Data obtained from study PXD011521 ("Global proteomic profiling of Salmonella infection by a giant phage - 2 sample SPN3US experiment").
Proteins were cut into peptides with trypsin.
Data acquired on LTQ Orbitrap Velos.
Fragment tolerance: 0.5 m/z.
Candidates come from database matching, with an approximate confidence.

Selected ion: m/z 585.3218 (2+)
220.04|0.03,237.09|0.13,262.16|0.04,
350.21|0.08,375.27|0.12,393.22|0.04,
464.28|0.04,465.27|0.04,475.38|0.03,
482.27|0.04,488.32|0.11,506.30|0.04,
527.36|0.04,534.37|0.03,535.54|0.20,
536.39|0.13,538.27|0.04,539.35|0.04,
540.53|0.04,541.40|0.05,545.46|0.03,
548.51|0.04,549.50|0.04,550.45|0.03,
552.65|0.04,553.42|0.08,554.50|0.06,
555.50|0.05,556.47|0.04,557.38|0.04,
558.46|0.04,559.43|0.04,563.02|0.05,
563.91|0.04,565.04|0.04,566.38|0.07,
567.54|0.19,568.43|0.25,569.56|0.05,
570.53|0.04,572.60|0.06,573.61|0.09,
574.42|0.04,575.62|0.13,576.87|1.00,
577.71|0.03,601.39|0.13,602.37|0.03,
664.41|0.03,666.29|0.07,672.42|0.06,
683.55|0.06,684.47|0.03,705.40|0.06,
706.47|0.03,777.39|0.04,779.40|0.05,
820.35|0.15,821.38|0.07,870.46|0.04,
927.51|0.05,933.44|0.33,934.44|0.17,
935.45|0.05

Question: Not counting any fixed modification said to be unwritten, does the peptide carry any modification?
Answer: No modifications to list.

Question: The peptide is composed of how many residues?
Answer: The peptide is 10 residues long.

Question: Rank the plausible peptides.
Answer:
1. VHLDQALAFR [secure, 99%]

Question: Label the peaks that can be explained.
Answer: 237.09: b2, 350.21: b3, 375.27: y3-H2O, 393.22: y3, 488.32: y4-H2O, 506.30: y4, 664.41: b6, 705.40: y6, 706.47: y6 13C, 777.39: b7, 820.35: y7, 821.38: y7 13C, 933.44: y8, 934.44: y8 13C

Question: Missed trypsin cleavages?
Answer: No, none.

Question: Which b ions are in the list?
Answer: b2, b3, b6 and b7.

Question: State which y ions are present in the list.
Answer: y3, y4, y6, y7 and y8.

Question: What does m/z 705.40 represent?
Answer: The peak at m/z 705.40 is assigned to y6, which represents the last 6 residues (QALAFR), charge 1+.